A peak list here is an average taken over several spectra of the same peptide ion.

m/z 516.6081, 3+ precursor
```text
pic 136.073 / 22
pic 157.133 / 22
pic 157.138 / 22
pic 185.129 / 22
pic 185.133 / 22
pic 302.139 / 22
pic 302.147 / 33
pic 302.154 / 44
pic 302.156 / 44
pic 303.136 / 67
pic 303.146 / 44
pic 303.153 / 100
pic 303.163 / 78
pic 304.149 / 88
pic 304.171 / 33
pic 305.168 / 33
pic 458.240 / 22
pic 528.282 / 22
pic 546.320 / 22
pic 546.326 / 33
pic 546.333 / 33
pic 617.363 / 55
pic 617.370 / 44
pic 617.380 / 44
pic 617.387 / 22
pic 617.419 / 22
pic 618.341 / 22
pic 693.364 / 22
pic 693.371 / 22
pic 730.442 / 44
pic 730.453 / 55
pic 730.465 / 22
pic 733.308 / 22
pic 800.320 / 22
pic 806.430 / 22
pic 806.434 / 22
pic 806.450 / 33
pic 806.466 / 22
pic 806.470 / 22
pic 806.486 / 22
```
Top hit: AITSMQGEIASLQAK 0.90
Mods: none; Molecular formula: C65H114N18O23S; Share of listed intensity explained: 13%; Order not fixed by the main ion series: A1-I2, T3-E8, S11-K15
Labelled peaks: 157.133 is a2 | 185.129 is b2 | 546.326 is y5 | 617.363 is y6 | 730.442 is y7

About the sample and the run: Material from Zea mays was analysed. Method used for fragmentation: CID.